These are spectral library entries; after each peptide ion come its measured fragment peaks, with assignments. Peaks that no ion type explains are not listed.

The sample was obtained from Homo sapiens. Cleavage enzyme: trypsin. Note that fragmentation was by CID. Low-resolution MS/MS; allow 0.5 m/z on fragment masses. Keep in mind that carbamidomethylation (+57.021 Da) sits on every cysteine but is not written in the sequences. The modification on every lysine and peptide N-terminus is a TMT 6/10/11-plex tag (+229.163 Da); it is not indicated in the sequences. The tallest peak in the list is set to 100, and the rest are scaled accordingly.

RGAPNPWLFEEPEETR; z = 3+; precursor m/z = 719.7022
276.0 9 y2+
363.3 7 b5++
387.0 6 y3-H2O+
411.7 43 b6++
505.1 46 b7++
514.2 10 b3+
561.6 100 b8++
631.2 71 y5+
632.2 33 y5+ isotope
634.8 27 b9++
697.3 6 a5+
699.3 90 b10++
725.4 12 b5+
760.5 46 y6+
764.0 65 b11++
877.1 16 b13++
889.4 26 y7+
941.7 42 b14++
1036.3 40 y8+
1121.7 11 b8+
1122.8 7 b8+ isotope
1149.4 27 y9+
1150.4 12 y9+ isotope
P(correct): 99%